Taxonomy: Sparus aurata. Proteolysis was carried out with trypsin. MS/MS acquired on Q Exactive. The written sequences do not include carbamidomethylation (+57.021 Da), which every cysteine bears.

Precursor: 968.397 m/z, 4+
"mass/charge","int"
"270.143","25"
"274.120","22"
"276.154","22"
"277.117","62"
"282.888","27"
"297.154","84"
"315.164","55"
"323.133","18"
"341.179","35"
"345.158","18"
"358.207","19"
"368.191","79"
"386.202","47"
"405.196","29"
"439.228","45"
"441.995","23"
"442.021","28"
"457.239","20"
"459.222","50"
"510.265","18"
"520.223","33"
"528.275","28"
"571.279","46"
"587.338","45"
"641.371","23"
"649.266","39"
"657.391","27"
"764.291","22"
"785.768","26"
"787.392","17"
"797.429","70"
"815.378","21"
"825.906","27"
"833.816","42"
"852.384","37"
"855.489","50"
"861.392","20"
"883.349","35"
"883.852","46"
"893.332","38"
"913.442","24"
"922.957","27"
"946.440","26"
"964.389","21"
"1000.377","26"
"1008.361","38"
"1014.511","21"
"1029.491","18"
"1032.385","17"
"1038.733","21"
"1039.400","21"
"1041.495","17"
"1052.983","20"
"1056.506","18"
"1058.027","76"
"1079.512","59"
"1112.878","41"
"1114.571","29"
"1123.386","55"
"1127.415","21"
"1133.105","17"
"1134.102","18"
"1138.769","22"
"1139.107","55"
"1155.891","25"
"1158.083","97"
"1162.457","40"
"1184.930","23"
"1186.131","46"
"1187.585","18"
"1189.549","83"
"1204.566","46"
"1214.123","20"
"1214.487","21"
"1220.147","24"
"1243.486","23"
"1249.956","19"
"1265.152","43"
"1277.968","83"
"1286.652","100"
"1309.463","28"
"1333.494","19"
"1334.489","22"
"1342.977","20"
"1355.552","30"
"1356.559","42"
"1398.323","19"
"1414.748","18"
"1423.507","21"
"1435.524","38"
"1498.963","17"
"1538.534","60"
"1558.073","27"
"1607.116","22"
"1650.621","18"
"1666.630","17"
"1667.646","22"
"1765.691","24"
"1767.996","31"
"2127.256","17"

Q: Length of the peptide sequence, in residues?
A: 34 amino acid residues.

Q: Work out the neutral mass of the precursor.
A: Using (m/z − 1.00728) × 4, the mass is 3869.559 Da.

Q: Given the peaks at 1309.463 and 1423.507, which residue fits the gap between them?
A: Observed difference: 114.044. Matching residue: asparagine (N). Residue mass: 114.043.

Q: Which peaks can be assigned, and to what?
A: 276.154 is y2; 405.196 is y3; 520.223 is y4; 649.266 is y5; 764.291 is y6; 893.332 is y7; 1008.361 is y8; 1123.386 is y9; 1309.463 is y10; 1423.507 is y11; 1538.534 is y12; 1666.630 is y13; 833.816 is y13^2; 1765.691 is y14; 883.349 is y14^2; 1127.415 is y18^2; 1184.930 is y19^2; 1277.968 is y21^2; 1435.524 is y23^2; 1138.769 is y28^3; 1162.457 is y29^3; 1186.131 is y30^3; 1243.486 is y32^3; 315.164 is b4; 386.202 is b5; 457.239 is b6; 528.275 is b7; 1187.585 is b12; 297.154 is b4-H2O; 368.191 is b5-H2O; 439.228 is b6-H2O; 510.265 is b7-H2O; 1667.646 is b30-NH3^2; 358.207 is a5; 274.120 is int(AAM); 345.158 is int(AAAM); 883.852 is y14^2+i; 1139.107 is y28^3+i

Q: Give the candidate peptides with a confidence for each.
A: AAATAAAMVDKWEGEDEDEDVKDNWDDEDEDEEK
P(correct): 0.99